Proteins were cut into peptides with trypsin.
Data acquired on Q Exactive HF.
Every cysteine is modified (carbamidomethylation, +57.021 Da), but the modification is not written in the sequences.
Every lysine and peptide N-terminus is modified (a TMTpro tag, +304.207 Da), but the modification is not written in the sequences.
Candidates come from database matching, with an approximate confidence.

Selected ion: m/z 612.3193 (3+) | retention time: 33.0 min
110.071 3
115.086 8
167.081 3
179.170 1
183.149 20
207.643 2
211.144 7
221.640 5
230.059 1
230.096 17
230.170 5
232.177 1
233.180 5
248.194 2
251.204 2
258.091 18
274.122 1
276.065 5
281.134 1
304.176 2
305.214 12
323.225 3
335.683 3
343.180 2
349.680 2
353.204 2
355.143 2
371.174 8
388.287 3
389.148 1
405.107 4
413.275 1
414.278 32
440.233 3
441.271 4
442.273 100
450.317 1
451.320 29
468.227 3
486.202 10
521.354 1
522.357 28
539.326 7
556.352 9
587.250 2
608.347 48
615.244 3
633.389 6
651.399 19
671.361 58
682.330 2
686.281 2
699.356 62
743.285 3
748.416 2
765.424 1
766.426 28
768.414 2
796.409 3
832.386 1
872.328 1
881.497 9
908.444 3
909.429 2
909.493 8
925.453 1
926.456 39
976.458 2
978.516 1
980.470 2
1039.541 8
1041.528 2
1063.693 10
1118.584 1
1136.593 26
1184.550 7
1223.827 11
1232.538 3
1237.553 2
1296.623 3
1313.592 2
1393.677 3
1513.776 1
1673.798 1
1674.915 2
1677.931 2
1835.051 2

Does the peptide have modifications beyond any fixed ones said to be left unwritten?
The answer is no.

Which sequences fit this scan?
HPCPLCDEAK, firm

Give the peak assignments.
y(1) 451.320, y(2) 522.357, y(3) 651.399, y(4) 766.426, y(5) 926.456, y(6) 1039.541, y(7) 1136.593, y(8) 1296.623, y(9) 1393.677, b(1) 442.273, b(1)^2 221.640, b(2) 539.326, b(3) 699.356, b(4) 796.409, b(5) 909.493, b(7) 1184.550, b(8) 1313.592, y(3)-H2O 633.389, y(4)-H2O 748.416, y(5)-H2O 908.444, y(5)-NH3 909.429, y(7)-H2O 1118.584, a(1) 414.278, a(3) 671.361, a(4) 768.414, a(5) 881.497, int PL-CO 183.149, int PL 211.144, int PC-CO 230.096, int PC 258.091, int LC 274.122, int CD 276.065, int PCP 355.143, int CPL 371.174, int LCD 389.148, int CDE 405.107, int PCPL 468.227, int PLCD 486.202, int PLCDE 615.244, int PLCDEA 686.281, int PCPLCD 743.285, imm(H) 110.071, whole tag 305.214

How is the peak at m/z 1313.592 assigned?
m/z 1313.592 is assigned as b(8), that is, the first 8 residues (HPCPLCDE), charge 1+.

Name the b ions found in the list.
b1, b2, b3, b4, b5, b7 and b8.